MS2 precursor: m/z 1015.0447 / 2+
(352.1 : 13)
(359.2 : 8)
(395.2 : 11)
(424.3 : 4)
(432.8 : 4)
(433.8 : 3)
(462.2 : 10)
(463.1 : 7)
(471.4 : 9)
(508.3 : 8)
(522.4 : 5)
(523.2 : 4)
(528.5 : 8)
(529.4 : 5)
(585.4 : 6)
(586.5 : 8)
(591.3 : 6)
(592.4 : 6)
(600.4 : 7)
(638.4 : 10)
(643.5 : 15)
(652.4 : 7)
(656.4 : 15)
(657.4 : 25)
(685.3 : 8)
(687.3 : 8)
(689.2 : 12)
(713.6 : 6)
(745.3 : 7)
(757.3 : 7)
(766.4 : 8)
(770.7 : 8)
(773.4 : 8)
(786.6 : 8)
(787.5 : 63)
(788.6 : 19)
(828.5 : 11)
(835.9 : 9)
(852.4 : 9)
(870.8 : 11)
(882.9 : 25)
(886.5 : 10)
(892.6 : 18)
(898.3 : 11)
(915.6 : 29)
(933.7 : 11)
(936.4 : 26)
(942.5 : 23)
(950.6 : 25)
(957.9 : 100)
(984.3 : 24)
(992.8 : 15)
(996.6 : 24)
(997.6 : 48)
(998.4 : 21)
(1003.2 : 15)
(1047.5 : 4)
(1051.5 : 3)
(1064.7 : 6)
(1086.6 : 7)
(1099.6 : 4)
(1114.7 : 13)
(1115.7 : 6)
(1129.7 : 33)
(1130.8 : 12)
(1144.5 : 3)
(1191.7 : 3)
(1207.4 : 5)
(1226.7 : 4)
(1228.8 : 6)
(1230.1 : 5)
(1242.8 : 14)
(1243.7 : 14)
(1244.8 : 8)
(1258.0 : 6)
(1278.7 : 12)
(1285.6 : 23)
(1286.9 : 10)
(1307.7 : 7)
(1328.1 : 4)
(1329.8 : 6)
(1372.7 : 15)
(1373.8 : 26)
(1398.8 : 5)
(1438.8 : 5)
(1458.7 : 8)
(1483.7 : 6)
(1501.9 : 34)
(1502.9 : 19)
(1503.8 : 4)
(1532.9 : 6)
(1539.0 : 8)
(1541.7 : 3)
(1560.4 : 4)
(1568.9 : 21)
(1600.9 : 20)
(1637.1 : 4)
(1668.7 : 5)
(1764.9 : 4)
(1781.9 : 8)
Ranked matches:
#1 DGQKVESGVLTKPVEAE[Methyl]TK (0.70)
#2 DGQKVESGVLTKPVE[Methyl]AETK (0.15)
#3 something else (0.15)
Same sequence; the site is what is uncertain.
Annotation for the leading candidate:
462.2  y4
591.3  y5
643.5  y12++
657.4  b6
773.4  a8
787.5  y7
788.6  y7 isotope
915.6  y8
957.9  y18++
996.6  b10-NH3
1086.6  a11
1114.7  b11
1115.7  b11 isotope
1129.7  y10
1130.8  y10 isotope
1228.8  y11
1242.8  b12
1372.7  y13
1438.8  b14
1501.9  y14
1502.9  y14 isotope
1600.9  y15
1764.9  b17-NH3
1781.9  b17

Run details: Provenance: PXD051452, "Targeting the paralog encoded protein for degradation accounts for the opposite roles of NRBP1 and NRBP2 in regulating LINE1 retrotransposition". Sample origin: Homo sapiens. Recorded for this sample: strain: MCF-7; material: cells; extract: immunoprecipitate, in-gel trypsin digest. Proteins were subjected to digestion with trypsin. Fragment tolerance: 0.5 m/z.